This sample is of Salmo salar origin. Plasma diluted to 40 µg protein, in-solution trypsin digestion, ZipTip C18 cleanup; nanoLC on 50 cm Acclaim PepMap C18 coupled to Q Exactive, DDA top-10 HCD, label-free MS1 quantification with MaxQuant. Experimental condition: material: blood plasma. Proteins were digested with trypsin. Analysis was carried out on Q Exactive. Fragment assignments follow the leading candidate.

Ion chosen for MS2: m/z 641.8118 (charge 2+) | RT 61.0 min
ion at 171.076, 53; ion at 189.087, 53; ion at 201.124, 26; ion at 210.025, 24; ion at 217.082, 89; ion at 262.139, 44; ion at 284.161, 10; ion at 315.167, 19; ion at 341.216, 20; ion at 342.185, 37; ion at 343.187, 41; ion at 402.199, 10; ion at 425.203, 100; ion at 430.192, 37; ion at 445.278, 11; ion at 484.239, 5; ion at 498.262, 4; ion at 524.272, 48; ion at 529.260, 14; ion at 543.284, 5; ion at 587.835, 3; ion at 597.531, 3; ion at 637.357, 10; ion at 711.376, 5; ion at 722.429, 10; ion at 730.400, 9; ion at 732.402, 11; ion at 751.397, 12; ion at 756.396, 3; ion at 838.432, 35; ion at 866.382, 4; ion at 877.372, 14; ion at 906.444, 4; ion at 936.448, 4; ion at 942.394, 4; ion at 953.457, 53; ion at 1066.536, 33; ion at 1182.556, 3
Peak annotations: y2 at 262.139, y3 at 425.203, y4 at 524.272, y5 at 637.357, y6 at 751.397, y7 at 838.432, y8 at 953.457, y9 at 1066.536, b2 at 217.082, a2 at 189.087, internal SNL at 315.167, internal LDSN at 430.192
Interpretation: TDLDSNLVYDK, 0.99
Modifications: none; Chemical formula: C55H87N13O22; Intensity explained: 61%; Bond coverage: 8 of 10; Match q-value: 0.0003; Residues whose order the peaks leave open: T1-D2, D10-K11